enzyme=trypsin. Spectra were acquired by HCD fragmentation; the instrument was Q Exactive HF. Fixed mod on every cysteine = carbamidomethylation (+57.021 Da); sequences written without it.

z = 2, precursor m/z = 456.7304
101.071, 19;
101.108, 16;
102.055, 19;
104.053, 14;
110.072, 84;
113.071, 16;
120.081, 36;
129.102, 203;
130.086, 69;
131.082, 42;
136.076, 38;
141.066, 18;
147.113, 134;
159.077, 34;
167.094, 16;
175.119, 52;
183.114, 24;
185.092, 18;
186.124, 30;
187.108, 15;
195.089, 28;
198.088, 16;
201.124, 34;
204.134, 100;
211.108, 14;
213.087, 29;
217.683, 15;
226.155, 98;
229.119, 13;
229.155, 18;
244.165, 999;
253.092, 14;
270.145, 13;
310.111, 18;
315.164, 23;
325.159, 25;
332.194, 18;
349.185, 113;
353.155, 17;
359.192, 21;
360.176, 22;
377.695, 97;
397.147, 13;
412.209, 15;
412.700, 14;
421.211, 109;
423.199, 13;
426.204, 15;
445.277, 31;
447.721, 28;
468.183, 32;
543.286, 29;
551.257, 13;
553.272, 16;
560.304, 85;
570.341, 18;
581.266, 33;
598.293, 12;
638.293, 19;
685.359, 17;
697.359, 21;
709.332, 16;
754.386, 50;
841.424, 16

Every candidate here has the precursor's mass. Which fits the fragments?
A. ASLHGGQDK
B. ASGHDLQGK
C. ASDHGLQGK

B, ASGHDLQGK.

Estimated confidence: confident
Fragment assignments: 129.10: y1-H2O; 147.11: y1; 349.19: y6(2+); 421.21: y8(2+); 204.13: y2; 377.70: y7(2+); 560.30: y5; 110.07: immonium H; 130.09: y1-NH3; 754.39: y7; 131.08: a2; 159.08: b2; 581.27: b6; 468.18: b5; 445.28: y4; 186.12: y2-H2O; 447.72: p-H2O(2+); 315.16: y3-NH3; 697.36: y6; 101.07: immonium Q; 332.19: y3; 141.07: b2-H2O; 353.16: b4; 101.11: immonium K; 709.33: b7; 841.42: y8; 553.27: a6; 198.09: b3-H2O; 187.11: y2-NH3; 412.21: y8-H2O(2+); 412.70: y8-NH3(2+); 397.15: internal SGHD; 423.20: internal GHDL